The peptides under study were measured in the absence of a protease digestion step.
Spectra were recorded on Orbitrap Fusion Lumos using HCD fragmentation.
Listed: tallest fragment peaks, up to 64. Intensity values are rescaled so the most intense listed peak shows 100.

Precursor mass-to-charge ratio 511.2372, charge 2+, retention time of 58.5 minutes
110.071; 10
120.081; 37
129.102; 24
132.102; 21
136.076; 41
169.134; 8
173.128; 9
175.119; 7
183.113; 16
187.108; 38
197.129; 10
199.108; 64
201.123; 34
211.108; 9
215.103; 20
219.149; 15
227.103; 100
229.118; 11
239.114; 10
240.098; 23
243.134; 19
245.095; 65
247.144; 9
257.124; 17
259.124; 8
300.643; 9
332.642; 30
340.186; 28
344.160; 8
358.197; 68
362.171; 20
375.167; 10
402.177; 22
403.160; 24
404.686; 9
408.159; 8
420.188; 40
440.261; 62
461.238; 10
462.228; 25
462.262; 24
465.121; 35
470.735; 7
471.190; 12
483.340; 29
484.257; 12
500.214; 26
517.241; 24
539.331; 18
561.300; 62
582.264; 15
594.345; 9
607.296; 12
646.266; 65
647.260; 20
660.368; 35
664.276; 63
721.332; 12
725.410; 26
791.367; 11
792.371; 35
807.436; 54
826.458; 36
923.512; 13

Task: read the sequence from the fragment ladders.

Precursor at m/z 511.2372 and 2+, hence neutral mass 1020.460 Da.

For the b series, read from the N-terminus and start from a proton (1.007):
b2 257.124: +256.117 = tentatively Q + Q
b3 420.188: +163.064 = Y
b4 517.241: +97.053 = P
b5 664.276: +147.035 = M(+15.99)
(MH+ - H2O) less the final b ion: 339.18 = unidentified residues

Reading, N- to C-terminus: [256.117]YPM[Oxidation][339.18] (unresolved stretches are given as masses).

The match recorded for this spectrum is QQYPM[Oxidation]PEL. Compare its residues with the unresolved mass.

- QQ: calculated 256.117, observed 256.117
- PEL: calculated 339.179, observed 339.18
Calculated mass 1020.459 Da; observed 1020.460 Da.

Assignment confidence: 0.99
Matched peaks: 358.197 y3, 646.266 b5-H2O, 664.276 b5, 136.076 imm. Y, 420.188 b3, 340.186 y3-H2O, 500.214 b4-NH3, 403.160 b3-NH3, 517.241 b4, 240.098 b2-NH3, 402.177 b3-H2O, 132.102 y1, 243.134 y2-H2O, 257.124 b2, 471.190 internal PM[Oxidation]PE, 239.114 b2-H2O, 408.159 internal YPM[Oxidation]